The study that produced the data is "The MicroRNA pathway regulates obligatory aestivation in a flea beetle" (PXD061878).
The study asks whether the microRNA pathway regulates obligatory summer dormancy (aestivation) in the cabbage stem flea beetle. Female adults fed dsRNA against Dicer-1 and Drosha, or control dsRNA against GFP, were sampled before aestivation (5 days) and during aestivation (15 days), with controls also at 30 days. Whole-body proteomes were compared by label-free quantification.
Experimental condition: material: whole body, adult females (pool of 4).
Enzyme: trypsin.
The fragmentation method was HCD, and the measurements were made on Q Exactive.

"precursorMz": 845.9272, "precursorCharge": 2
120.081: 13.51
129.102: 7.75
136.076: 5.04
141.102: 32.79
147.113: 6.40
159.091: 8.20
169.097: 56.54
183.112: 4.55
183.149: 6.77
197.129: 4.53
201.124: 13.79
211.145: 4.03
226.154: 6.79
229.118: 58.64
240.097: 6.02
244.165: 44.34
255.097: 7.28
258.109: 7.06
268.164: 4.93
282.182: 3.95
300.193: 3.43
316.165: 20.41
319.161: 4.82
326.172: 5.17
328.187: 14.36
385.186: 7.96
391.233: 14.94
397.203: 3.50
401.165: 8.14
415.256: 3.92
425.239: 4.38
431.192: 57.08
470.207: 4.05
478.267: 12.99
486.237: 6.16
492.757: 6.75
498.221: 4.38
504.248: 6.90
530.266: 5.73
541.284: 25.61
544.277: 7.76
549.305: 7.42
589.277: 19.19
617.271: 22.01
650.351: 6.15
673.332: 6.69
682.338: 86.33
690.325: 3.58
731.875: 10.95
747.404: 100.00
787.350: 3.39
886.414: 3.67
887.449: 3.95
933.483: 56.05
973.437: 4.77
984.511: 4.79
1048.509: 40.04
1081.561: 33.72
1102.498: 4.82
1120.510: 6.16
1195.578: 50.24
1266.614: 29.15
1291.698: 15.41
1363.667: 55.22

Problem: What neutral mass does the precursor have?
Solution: 1689.840 Da, i.e. (m/z − 1.00728) × 2.

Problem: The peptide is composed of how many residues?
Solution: Peptide length = 15 residues.

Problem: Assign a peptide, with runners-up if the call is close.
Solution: LDVPAFDWPTASFPK, 99%

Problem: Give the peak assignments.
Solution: 120.081 (immonium F), 129.102 (y1-H2O), 141.102 (int PA-CO), 147.113 (y1), 159.091 (immonium W), 169.097 (int PA), 197.129 (int VP), 201.124 (a2), 226.154 (y2-H2O), 229.118 (b2), 244.165 (y2), 268.164 (int VPA), 300.193 (a3), 316.165 (int PAF), 328.187 (b3), 385.186 (int WPT), 391.233 (y3), 425.239 (b4), 431.192 (int PAFD), 478.267 (y4), 504.248 (int PTASF), 549.305 (y5), 617.271 (int PAFDW), 650.351 (y6), 673.332 (y12-H2O++), 682.338 (y12++), 731.875 (y13++), 747.404 (y7), 933.483 (y8), 1048.509 (y9), 1195.578 (y10), 1266.614 (y11), 1363.667 (y12)